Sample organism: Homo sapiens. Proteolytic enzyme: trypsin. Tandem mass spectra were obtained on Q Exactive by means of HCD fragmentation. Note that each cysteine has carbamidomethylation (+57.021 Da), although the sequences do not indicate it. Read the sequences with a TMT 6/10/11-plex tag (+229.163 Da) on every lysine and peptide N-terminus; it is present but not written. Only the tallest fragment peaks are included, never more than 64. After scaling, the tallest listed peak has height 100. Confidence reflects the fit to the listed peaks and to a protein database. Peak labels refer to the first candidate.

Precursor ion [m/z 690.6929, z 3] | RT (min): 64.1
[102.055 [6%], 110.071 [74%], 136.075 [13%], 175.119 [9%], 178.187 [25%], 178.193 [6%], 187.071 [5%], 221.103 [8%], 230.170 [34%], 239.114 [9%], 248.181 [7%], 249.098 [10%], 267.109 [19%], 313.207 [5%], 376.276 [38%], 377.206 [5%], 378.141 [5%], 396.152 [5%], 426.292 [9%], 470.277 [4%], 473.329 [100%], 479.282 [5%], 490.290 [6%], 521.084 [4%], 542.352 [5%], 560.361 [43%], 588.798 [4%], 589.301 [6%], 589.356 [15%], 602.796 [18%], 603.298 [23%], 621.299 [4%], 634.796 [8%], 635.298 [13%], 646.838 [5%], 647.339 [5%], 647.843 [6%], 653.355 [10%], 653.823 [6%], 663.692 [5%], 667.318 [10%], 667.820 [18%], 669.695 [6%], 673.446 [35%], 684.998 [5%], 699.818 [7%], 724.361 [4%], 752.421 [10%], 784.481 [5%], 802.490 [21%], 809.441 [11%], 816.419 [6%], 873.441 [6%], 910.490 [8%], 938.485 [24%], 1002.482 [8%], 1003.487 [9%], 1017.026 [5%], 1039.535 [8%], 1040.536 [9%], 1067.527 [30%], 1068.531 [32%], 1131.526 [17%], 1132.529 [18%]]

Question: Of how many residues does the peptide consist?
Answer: Peptide length = 13 residues.

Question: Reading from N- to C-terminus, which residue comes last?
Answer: Lysine, i.e. K.

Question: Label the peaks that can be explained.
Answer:
ion	m/z
y1+ +K	376.276
y2+ +P	473.329
y3+ +S	560.361
y4+ +L	673.446
y5+ +E	802.490
y6++ +H	470.277
b1+ +M(+15.99)	377.206
b2+ +L	490.290
b3+ +Y	653.355
b4+ +Y	816.419
b5+ +G	873.441
b6+ +E	1002.482
b7+ +E	1131.526
b8++ +H	634.796
y3-H2O+	542.352
y5-H2O+	784.481
b2-CH4SO+	426.292
b3-CH4SO+	589.356
b4-CH4SO+	752.421
b5-CH4SO+	809.441
b6-CH4SO+	938.485
b7-CH4SO+	1067.527
internal-GE	187.071
internal-EH-CO	239.114
internal-EH-H2O	249.098
internal-EH	267.109
internal-EEH-H2O	378.141
internal-EEH	396.152
imm E	102.055
imm H	110.071
imm Y	136.075
tag ion	230.170
b6+ isotope	1003.487
b7-CH4SO+ isotope	1068.531
b7+ isotope	1132.529

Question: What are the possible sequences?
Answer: M(+15.99)LYYGEEHELSPK, very high

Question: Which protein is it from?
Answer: Laminin subunit alpha-4 (LAMA4, Q16363), residues 402 to 414.

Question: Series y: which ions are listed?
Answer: y1, y2, y3, y4, y5 and y6.

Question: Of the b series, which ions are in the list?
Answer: b1, b2, b3, b4, b5, b6, b7 and b8.

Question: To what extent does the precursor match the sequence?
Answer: The error is +1.1 ppm relative to the theoretical m/z of 690.6921.